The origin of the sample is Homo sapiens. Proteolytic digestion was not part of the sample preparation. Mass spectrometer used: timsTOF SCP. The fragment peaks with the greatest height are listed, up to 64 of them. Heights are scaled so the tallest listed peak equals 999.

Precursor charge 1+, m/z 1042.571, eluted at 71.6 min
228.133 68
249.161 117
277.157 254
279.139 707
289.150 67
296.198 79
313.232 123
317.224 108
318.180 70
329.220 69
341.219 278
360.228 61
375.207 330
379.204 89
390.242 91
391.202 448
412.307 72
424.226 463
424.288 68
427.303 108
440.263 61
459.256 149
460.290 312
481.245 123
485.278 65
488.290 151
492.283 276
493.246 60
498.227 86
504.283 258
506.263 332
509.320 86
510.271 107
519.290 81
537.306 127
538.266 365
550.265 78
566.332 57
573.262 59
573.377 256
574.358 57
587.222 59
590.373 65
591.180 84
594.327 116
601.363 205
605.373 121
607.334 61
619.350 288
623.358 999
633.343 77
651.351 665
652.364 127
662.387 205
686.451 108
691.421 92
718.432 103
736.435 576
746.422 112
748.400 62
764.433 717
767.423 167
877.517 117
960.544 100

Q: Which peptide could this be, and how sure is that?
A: YLFLGGILM[Oxidation]
How sure: near certain

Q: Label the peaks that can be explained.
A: 623.358 is a(6), 764.433 is b(7), 279.139 is y(2), 651.351 is b(6), 736.435 is a(7), 424.226 is b(3), 506.263 is y(5), 375.207 is int FLGG, 619.350 is y(6), 341.219 is int LGGI, 277.157 is b(2), 537.306 is b(4), 652.364 is b(6) 13C, 877.517 is b(8), 249.161 is a(2), 594.327 is b(5), 746.422 is b(7)-H2O, 509.320 is a(4), 519.290 is b(4)-H2O, 633.343 is b(6)-H2O, 318.180 is int FLG, 228.133 is int LGG, 566.332 is a(5)

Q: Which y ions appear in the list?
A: y2, y5 and y6.